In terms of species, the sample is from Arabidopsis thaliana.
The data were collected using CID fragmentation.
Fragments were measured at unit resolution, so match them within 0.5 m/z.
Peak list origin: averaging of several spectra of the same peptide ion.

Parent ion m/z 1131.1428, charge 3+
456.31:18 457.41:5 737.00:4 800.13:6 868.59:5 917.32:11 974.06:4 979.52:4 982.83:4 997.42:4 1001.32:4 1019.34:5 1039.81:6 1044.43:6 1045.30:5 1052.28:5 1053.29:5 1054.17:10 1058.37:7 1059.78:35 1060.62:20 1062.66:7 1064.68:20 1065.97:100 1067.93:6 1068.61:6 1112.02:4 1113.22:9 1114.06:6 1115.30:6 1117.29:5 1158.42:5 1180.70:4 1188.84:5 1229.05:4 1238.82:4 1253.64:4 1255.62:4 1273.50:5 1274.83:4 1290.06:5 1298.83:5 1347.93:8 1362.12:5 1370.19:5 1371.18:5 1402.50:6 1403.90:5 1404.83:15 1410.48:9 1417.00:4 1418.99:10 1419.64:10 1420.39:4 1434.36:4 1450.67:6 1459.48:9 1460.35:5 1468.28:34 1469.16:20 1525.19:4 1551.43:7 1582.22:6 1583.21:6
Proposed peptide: [Dimethyl]-TNDLSTSAVQLDEFHS[Phospho]S[Phospho]DEEEGN[Deamidated]LQPSPK[Dimethyl]
Certainty: 50%
Could also be: [Dimethyl]-TNDLSTSAVQLDEFHS[Phospho]S[Phospho]DEEEGNLQ[Deamidated]PSPK[Dimethyl] (20%); [Dimethyl]-TNDLSTSAVQ[Deamidated]LDEFHS[Phospho]S[Phospho]DEEEGNLQPSPK[Dimethyl] (20%)
Protein match: Chromatin structure-remodeling complex protein SYD (SYD, F4IHS2)
Position in protein: 434-462
Taxon: Arabidopsis thaliana
Peak assignments for the first candidate: y4 at 456.31, y17(2+) at 1059.78, y24(2+) at 1417.00, b9 at 917.32, b12 at 1273.50, b23(2+) at 1347.93, b24(2+) at 1404.83, b12-H2O at 1255.62, b18-H3PO4(2+) at 1019.34, b25-H3PO4(2+) at 1419.64, b25-H2O(2+) at 1459.48, b26-H3PO4(2+) or y26-H3PO4(2+) at 1468.28, y4 iso1 at 457.41